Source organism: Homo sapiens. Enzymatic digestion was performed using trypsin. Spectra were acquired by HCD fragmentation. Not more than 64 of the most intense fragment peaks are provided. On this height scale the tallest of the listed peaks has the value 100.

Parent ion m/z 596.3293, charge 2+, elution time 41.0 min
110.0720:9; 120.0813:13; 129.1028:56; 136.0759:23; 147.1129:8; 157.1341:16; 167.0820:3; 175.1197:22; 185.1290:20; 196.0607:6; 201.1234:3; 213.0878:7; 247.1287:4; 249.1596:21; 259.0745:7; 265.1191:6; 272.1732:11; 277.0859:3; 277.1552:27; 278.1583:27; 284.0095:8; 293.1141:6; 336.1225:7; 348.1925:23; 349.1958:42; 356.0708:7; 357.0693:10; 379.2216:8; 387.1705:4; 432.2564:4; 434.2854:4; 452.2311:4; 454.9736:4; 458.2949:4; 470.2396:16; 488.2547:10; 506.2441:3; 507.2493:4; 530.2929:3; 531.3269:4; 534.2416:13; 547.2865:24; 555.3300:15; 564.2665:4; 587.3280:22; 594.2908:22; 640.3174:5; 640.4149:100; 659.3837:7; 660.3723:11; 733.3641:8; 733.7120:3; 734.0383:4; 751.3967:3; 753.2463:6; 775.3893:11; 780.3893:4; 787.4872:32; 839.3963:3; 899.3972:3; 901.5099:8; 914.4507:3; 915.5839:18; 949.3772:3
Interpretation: EM(+15.99)KFPAAILR [0.90]
PTMs: oxidation on M2; Theoretical neutral mass: 1190.6482 Da; Share of listed intensity explained: 32%; Backbone bonds with an ion: 4 of 9; Source protein: Probable ATP-dependent RNA helicase DDX41 (DDX41, Q9UJV9); Location: 185-194; Order taken from the database: E1-M2, P5-L9
Peak labels:
110.0720:9 [unknown]; 120.0813:13 [imm(F)]; 129.1028:56 [unknown]; 136.0759:23 [unknown]; 147.1129:8 [unknown]; 157.1341:16 [unknown]; 167.0820:3 [unknown]; 175.1197:22 [y1]; 185.1290:20 [unknown]; 196.0607:6 [unknown]; 201.1234:3 [unknown]; 213.0878:7 [b2-CH4SO]; 247.1287:4 [unknown]; 249.1596:21 [unknown]; 259.0745:7 [b2-H2O]; 265.1191:6 [unknown]; 272.1732:11 [unknown]; 277.0859:3 [b2]; 277.1552:27 [unknown]; 278.1583:27 [unknown]; 284.0095:8 [unknown]; 293.1141:6 [unknown]; 336.1225:7 [unknown]; 348.1925:23 [unknown]; 349.1958:42 [unknown]; 356.0708:7 [unknown]; 357.0693:10 [unknown]; 379.2216:8 [unknown]; 387.1705:4 [b3-H2O]; 432.2564:4 [unknown]; 434.2854:4 [unknown]; 452.2311:4 [unknown]; 454.9736:4 [unknown]; 458.2949:4 [y8++]; 470.2396:16 [unknown]; 488.2547:10 [b4-CH4SO]; 506.2441:3 [unknown]; 507.2493:4 [unknown]; 530.2929:3 [unknown]; 531.3269:4 [unknown]; 534.2416:13 [b4-H2O]; 547.2865:24 [unknown]; 555.3300:15 [unknown]; 564.2665:4 [unknown]; 587.3280:22 [parent-H2O++]; 594.2908:22 [unknown]; 640.3174:5 [unknown]; 640.4149:100 [y6]; 659.3837:7 [unknown]; 660.3723:11 [unknown]; 733.3641:8 [unknown]; 733.7120:3 [unknown]; 734.0383:4 [unknown]; 751.3967:3 [unknown]; 753.2463:6 [unknown]; 775.3893:11 [unknown]; 780.3893:4 [unknown]; 787.4872:32 [y7]; 839.3963:3 [unknown]; 899.3972:3 [unknown]; 901.5099:8 [unknown]; 914.4507:3 [unknown]; 915.5839:18 [y8]; 949.3772:3 [unknown]